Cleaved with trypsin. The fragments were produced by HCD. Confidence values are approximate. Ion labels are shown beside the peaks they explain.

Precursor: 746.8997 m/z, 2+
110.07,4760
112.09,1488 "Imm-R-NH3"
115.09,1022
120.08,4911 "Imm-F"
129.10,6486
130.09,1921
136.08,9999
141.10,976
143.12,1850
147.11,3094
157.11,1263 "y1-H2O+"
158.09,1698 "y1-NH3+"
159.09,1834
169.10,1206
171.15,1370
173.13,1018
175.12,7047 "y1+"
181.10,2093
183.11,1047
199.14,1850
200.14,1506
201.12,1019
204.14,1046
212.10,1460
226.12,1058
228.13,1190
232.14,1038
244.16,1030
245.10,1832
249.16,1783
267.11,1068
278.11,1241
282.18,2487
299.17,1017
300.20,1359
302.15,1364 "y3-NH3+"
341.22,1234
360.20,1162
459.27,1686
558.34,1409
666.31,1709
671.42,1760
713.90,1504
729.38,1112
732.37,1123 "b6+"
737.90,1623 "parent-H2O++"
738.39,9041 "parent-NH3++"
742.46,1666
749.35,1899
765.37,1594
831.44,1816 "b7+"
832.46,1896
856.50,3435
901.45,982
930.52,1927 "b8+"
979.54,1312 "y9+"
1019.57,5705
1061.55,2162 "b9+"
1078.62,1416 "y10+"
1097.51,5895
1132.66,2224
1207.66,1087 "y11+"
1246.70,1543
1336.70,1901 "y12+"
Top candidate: REEVFAVVMIGSR
Probability: 0.99
Mass error: -1.3 ppm; Share of listed intensity explained: 29%; Bond coverage: 9 of 12; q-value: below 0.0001; Measured neutral mass: 1491.785 Da; Order not shown by the fragments: F5-A6, I10-S12
Probably mixed in: M[Oxidation]PNIYNALVVQGR/2 at m/z 745.89, with y2+ 232.14, b2+ 245.10, y3+ 360.20, y4+ 459.27, y5+ 558.34, y6+ 671.42, y7+ 742.46, y8+ 856.50, y9+ 1019.57, y10+ 1132.66, y11+ 1246.70